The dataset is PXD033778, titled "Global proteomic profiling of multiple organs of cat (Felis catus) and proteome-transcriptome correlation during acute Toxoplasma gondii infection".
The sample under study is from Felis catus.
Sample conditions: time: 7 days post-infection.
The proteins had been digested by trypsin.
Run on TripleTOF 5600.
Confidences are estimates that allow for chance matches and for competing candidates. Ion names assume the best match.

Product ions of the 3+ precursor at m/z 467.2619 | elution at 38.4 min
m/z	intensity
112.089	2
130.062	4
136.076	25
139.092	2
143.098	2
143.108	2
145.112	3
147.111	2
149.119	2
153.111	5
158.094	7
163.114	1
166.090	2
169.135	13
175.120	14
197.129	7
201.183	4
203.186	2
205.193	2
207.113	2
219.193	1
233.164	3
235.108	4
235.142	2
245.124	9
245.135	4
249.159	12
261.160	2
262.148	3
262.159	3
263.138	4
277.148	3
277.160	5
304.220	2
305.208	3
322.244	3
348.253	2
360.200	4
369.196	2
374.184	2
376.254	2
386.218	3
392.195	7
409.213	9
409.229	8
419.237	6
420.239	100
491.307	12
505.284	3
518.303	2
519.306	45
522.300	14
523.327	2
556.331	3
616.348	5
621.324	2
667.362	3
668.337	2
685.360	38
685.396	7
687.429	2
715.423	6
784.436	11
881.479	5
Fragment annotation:
| m/z | ion |
|---|---|
| 420.239 | b1+ |
| 519.306 | b2+ |
| 685.360 | y5+ |
| 136.076 | Y immonium |
| 522.300 | y4+ |
| 175.120 | y1+ |
| 491.307 | a2+ |
| 784.436 | y6+ |
| 409.213 | y3+ |
| 245.124 | y2-NH3+ |
| 392.195 | y3-NH3+ |
| 158.094 | y1-NH3+ |
| 715.423 | b4+ |
| 881.479 | y7+ |
| 616.348 | b3+ |
| 263.138 | internal VY |
| 235.108 | internal FS |
| 233.164 | internal LF-CO |
| 505.284 | y4-NH3+ |
| 262.148 | y2+ |
| 305.208 | intact tag |
| 667.362 | y5-H2O+ |
| 207.113 | internal FS-CO |
| 235.142 | internal VY-CO |
| 261.160 | internal LF |
| 668.337 | y5-NH3+ |
| 687.429 | a4+ |
ID: [iTRAQ8plex]-DVPVYLFSR (confidence 99%)
Precursor error: -12.5 ppm
Intensity explained: 72%
Bonds covered: 8 of 8
Source protein: Phosphoglucomutase 2 like 1 (PGM2L1, A0ABI7YCV8)
Protein positions: 177-185
Taxon: Felis catus
Residues the ladder does not order: none